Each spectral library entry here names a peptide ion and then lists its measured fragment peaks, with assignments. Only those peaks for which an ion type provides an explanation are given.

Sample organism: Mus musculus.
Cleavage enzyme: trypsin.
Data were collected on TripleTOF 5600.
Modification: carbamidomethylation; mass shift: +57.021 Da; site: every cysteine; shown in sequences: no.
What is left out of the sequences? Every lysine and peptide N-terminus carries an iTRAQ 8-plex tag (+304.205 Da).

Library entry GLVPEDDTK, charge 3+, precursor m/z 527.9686
342.128(90) "PED internal"
362.238(518) "b1"
447.326(391) "a2"
451.317(429) "y1"
457.154(130) "PEDD internal"
475.317(1000) "b2"
546.388(123) "a3"
552.358(205) "y2"
574.386(614) "b3"
667.391(78) "y3"
782.423(161) "y4"
893.450(96) "y5-H2O"
911.467(78) "y5"
990.515(48) "y6-H2O"
1008.517(219) "y6"
Conf.: 0.99

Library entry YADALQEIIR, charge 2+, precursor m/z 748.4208
136.077(53) "Imm-Y"
158.090(55) "y1-NH3"
175.120(187) "y1"
271.178(43) "y2-NH3"
305.209(81) "cleaved tag"
371.195(38) "LQE internal"
401.285(40) "y3"
440.289(40) "a1"
468.276(126) "b1"
539.317(41) "b2"
654.338(98) "b3"
725.366(106) "b4"
771.472(70) "y6"
842.507(210) "y7"
957.544(50) "y8"
1028.570(121) "y9"
1095.554(75) "b7"
1191.631(488) "b8-NH3"
1495.832(1000) "precursor"
Conf.: 0.99